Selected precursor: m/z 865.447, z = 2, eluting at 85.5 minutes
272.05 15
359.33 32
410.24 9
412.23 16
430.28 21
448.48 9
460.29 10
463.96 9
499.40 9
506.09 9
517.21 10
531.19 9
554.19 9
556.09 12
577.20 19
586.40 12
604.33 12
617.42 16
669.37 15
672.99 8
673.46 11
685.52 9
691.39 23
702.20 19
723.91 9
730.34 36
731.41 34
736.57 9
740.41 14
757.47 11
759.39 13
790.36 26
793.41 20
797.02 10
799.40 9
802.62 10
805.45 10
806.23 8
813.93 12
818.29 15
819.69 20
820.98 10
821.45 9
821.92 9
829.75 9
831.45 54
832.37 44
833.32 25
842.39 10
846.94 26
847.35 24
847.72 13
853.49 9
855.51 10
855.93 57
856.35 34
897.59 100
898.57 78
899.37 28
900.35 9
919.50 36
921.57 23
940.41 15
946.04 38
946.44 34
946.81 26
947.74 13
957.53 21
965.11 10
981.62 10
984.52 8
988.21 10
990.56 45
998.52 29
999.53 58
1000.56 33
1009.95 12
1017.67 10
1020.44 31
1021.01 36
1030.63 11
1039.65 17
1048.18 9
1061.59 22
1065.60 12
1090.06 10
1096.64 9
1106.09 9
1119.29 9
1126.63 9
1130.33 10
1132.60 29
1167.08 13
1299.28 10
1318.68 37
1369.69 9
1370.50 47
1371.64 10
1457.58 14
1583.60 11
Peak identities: [(517.21, "y5+"), (604.33, "y6+ +S"), (691.39, "y7+ +S"), (790.36, "y8+ +V"), (919.50, "y9+ +E"), (460.29, "y9++"), (990.56, "y10+ +A"), (1061.59, "y11+ +A"), (1132.60, "y12+ +A"), (1318.68, "y14+ +GE"), (412.23, "b4+"), (669.37, "b7+ +GEA"), (740.41, "b8+ +A"), (940.41, "b10+ +AE"), (1039.65, "b11+ +V"), (1126.63, "b12+ +S"), (793.41, "b9-H2O+"), (856.35, "precursor-H2O++")]
Peptide call: LGQLGEAAAEVSSADALK
Certainty: 99%
Runners-up: none found
Calculated monoisotopic mass: 1728.8894 Da | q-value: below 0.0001 | Protein: Armadillo-like helical domain-containing protein (AB1Y20_000903, A0AB34KAG6) | Position in protein: 571-588 | Neutral mass: 1728.879 Da

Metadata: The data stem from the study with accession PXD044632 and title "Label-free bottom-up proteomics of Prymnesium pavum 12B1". The sample was sourced from Prymnesium parvum. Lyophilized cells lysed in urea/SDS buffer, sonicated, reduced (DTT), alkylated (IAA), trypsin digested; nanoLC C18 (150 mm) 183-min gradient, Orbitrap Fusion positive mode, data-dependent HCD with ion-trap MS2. Sample conditions: strain: 12B1; material: lyophilized cell pellet; extract: tryptic peptides (urea/SDS lysate). Cleaved with trypsin. Acquired on Orbitrap Fusion with CID. Fragments were measured at unit resolution, so match them within 0.5 m/z.